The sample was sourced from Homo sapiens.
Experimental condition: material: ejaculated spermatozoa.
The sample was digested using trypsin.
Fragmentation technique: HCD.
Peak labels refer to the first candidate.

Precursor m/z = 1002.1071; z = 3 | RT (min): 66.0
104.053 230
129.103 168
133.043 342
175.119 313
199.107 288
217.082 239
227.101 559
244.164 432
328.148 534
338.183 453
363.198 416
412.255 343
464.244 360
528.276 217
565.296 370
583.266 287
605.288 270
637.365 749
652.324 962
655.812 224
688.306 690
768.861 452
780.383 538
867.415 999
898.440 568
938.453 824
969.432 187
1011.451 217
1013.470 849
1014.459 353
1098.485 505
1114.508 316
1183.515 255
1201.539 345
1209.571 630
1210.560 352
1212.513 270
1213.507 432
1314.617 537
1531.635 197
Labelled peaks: 133.043 (imm. C(cam)) | 175.119 (y1) | 217.082 (DT internal) | 363.198 (y3) | 464.244 (y4) | 528.276 (b4) | 565.296 (y5) | 652.324 (y6) | 688.306 (b5) | 780.383 (y7) | 867.415 (y8) | 898.440 (b7) | 938.453 (y9) | 1013.470 (b8) | 1098.485 (y10) | 1114.508 (b9) | 1201.539 (b10) | 1212.513 (y11) | 1213.507 (y11 isotope)
First choice: LREEC(cam)PLDTSLC(cam)TDTNC(cam)ASQSTTSTR as its M+1 isotope, fair; LREEC(cam)PLDTSLC(cam)TDTN(deam)C(cam)ASQSTTSTR, speculative
The 1 Da shift has two readings: isotope or deamidation.
Protein: Protein MENT (MENT, Q9BUN1) | Location: 258-283 | Organism: Homo sapiens